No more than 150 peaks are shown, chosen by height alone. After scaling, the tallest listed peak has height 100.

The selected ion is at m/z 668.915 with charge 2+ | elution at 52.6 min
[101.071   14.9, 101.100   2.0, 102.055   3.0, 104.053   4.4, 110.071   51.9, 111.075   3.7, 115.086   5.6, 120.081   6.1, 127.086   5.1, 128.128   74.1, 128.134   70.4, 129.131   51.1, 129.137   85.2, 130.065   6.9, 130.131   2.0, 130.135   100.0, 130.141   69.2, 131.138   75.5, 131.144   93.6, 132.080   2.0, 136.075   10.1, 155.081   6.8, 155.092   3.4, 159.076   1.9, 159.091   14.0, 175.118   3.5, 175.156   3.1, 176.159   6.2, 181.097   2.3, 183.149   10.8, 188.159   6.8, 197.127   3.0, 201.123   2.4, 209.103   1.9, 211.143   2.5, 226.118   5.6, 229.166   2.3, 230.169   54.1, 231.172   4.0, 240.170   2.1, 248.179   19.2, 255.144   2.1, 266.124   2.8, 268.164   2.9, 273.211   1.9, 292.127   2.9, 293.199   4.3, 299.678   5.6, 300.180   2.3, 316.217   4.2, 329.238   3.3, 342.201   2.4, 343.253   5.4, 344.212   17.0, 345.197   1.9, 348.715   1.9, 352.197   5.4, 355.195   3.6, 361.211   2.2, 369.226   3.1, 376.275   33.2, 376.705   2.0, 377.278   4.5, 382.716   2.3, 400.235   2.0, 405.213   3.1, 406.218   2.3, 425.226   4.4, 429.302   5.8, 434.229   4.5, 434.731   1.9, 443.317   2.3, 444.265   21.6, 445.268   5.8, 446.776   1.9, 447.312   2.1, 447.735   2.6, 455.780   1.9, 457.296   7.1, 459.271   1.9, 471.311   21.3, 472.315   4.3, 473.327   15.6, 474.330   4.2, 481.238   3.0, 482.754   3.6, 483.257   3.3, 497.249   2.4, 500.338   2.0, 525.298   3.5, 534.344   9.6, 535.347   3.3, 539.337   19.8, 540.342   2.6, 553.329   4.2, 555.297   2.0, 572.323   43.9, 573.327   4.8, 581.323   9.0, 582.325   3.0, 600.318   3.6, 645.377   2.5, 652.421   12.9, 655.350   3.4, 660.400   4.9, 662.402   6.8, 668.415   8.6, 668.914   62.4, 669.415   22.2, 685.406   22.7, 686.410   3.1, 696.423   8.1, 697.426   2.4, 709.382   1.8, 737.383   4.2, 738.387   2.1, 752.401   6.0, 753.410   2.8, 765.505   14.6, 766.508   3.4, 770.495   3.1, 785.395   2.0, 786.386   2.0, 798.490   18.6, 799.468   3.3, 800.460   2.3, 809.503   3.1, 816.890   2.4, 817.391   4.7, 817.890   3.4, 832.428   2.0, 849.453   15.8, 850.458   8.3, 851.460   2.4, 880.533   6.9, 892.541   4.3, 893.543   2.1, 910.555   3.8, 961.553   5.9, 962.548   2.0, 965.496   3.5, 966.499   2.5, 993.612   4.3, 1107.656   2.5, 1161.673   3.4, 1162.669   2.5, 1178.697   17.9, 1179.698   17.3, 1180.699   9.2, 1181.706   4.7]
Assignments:
- y1+ +K(+229.16), 376.275
- y2+ +Y, 539.337
- y3+ +L, 652.421
- y4+ +L, 765.505
- y5+ +D, 880.533
- y6+ +L, 993.612
- b1+ +(+229.16)-N, 344.212
- b2+ +L, 457.296
- b3+ +D, 572.323
- b4+ +L, 685.406
- b5+ +L, 798.490
- b6+ +Y, 961.553
- b3-NH3+, 555.297
- a1+, 316.217
- a2+, 429.302
- a5+, 770.495
- prec-NH3++, 660.400
- prec++, 668.914
- internal LDL, 342.201
- Y immonium, 136.075
- whole tag, 230.169
- tag reporter, 128.128
- tag reporter, 128.134
- tag reporter, 129.131
- tag reporter, 129.137
- tag reporter, 130.131
- tag reporter, 130.135
- tag reporter, 130.141
- tag reporter, 131.138
- tag reporter, 131.144
- whole tag M+1, 231.172
- y1+ M+1, 377.278
- y2+ M+1, 540.342
- b3+ M+1, 573.327
- prec++ M+1, 669.415
- b4+ M+1, 686.410
- y4+ M+1, 766.508
- b6+ M+1, 962.548
Ranked matches:
- (+229.16)-NLDLLYK(+229.16) (prob. 99%)
Theoretical neutral mass: 1335.8168 Da
Intensity explained: 64%
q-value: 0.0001
Protein match: Cytoplasmic dynein 1 light intermediate chain 2 (DYNC1LI2, O43237)
Protein positions: 279-285
Taxon: Homo sapiens
Measured neutral mass: 1335.815 Da
Residues the ladder does not order: none
Another precursor seems to contribute: (+229.16)-LQPQITMIPPSAQPPR [z=3] - y1+ 175.118, y3+ 369.226, b2+ 471.311, y6+ 655.350, b4+ 696.423, y7+ 752.401, b5+ 809.503, y8+ 849.453, b6+ 910.555

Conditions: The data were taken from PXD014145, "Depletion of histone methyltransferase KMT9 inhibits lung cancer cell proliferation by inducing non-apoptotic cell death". Sample: Homo sapiens. Experimental condition: strain: A549; material: cells; time: 3 days after transfection; medium: DMEM with 10% fetal calf serum; mixed conditions: siControl and siKMT9alpha knock-down, 4 replicates each. The enzyme used for digestion was trypsin. Setup: Q Exactive, HCD.